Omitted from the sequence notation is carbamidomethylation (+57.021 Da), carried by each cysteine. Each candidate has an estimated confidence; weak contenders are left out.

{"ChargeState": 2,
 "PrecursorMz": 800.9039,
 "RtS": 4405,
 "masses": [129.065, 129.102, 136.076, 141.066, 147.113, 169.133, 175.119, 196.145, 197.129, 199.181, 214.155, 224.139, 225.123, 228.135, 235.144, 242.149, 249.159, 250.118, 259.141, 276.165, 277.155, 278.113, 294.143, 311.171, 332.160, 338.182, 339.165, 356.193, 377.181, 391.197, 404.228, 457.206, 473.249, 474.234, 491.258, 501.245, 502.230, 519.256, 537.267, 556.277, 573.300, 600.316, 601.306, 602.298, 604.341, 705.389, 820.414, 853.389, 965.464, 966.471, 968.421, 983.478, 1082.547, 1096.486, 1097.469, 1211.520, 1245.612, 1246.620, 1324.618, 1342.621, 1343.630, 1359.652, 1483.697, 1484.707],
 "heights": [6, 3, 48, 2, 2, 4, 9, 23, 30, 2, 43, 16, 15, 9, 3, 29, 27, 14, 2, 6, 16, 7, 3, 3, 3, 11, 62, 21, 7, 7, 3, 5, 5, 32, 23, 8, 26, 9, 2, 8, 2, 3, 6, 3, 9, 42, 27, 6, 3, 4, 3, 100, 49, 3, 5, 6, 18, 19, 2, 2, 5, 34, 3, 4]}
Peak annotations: y1 at 175.119 | y2 at 276.165 | y3 at 404.228 | y4 at 491.258 | y5 at 604.341 | y6 at 705.389 | y7 at 820.414 | y8 at 983.478 | y9 at 1082.547 | y10 at 1245.612 | y11 at 1359.652 | b2 at 242.149 | b3 at 356.193 | b4 at 519.256 | y2-NH3 at 259.141 | y4-H2O at 473.249 | y4-NH3 at 474.234 | y8-H2O at 965.464 | y11-NH3 at 1342.621 | b2-H2O at 224.139 | b2-NH3 at 225.123 | b3-H2O at 338.182 | b3-NH3 at 339.165 | b4-H2O at 501.245 | b4-NH3 at 502.230 | b5-H2O at 600.316 | a2 at 214.155 | LN internal at 228.135 | NY-CO internal at 250.118 | NY internal at 278.113 | NYV internal at 377.181 | LNY internal at 391.197 | immonium Y at 136.076 | y10 M+1 at 1246.620
Proposed sequence: QLNYVYDTISQTR (99%)
PTMs: none; Mass error: +2.5 ppm; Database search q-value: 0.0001; Source protein: Uroporphyrinogen decarboxylase (hemE, O25325)

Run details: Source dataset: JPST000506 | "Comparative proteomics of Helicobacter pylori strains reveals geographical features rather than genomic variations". Sample conditions: organism: Helicobacter pylori. Digestion enzyme: trypsin.